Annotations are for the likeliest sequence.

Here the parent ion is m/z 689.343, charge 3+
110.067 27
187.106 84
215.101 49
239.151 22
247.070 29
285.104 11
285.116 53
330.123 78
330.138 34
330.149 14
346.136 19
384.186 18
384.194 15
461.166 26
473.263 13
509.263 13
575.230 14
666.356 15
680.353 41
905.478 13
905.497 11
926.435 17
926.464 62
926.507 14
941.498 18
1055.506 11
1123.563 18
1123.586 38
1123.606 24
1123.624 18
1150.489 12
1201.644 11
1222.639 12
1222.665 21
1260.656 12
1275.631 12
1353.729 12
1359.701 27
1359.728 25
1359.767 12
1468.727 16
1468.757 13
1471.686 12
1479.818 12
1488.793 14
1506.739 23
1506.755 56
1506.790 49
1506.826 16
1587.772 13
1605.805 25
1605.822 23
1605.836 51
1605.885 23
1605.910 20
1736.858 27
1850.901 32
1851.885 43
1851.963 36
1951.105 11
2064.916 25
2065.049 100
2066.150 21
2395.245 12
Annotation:
y2 +HE	285.116
y3 +V	384.186
y8	941.498
y10 +FI	1201.644
y12 +AS	1359.701
y12++	680.353
y13 +F	1506.755
y14 +V	1605.836
y15 +M	1736.858
y16 +D	1851.885
y16++	926.464
b2 +DV	215.101
b3 +D	330.123
b4 +M	461.166
y13-H2O	1488.793
y14-H2O	1587.772
a2	187.106
internal DM	247.070
internal VDM	346.136
Call: DVDMVFASFIRKASDVHE [99%]
Matched intensity: 44%
Cleavages seen: 9 of 17
Observed mass: 2065.007 Da
Order not fixed by the main ion series: D1-V2, A7-S8, F9-I10, R11-D15, H17-E18

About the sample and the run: Sample: Homo sapiens. Sample details: run type: fraction series; strain: IHW09013; material: HLA-homozygous B lymphoblastoid cells; medium: RPMI with 15% fetal bovine serum and sodium pyruvate; extract: HLA-DQ-bound peptides (SPVL3 antibody affinity eluate); fraction: RP-HPLC fraction 26. Enzyme field: none; sample not digested. Instrument: TripleTOF 5600.